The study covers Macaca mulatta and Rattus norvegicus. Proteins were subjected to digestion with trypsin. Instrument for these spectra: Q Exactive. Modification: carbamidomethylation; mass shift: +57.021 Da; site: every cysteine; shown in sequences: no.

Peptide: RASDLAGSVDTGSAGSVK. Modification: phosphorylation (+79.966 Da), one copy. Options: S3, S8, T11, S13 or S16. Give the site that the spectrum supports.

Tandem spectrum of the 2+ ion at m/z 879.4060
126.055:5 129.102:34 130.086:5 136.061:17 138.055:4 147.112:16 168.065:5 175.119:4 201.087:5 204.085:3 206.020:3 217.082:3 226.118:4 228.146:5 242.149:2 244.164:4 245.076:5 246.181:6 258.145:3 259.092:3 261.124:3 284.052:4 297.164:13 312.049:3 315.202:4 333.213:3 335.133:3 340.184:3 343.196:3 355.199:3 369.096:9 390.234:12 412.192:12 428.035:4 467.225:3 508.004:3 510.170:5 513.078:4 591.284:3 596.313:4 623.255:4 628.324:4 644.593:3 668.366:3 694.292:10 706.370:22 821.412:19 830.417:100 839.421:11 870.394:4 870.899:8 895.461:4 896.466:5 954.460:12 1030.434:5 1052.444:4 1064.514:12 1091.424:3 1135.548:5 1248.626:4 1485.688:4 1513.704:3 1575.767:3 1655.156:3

b4 at 510.170, b6 at 694.292 and y12 at 1064.514 can be explained by S3 but not by S8. Agreement with b6 at 694.292, y8 at 706.370 and y12 at 1064.514 is found for S3 but not for T11. Putting the modification on S3 matches b6 at 694.292, y8 at 706.370 and y12 at 1064.514; putting it on S13 does not. The location is S3: RAS(ph)DLAGSVDTGSAGSVK.

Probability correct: 99%
Peak identities: y1 (147.11) | y2 (246.18) | y3 (333.21) | y4 (390.23) | y8 (706.37) | y12 (1064.51) | y13 (1135.55) | y14 (1248.63) | b2 (228.15) | b4 (510.17) | b5 (623.26) | b6 (694.29) | b10 (1052.44) | y1-H2O (129.10) | y1-NH3 (130.09) | y3-H2O (315.20) | b3-H3PO4 (297.16) | b4-H3PO4 (412.19) | b6-H3PO4 (596.31) | b10-H3PO4 (954.46) | b17-H3PO4 (1513.70) | prec-H3PO4++ (830.42) | prec-H2O++ (870.39) | prec-NH3++ (870.90) | int(DT) (217.08) | int(LAG) (242.15)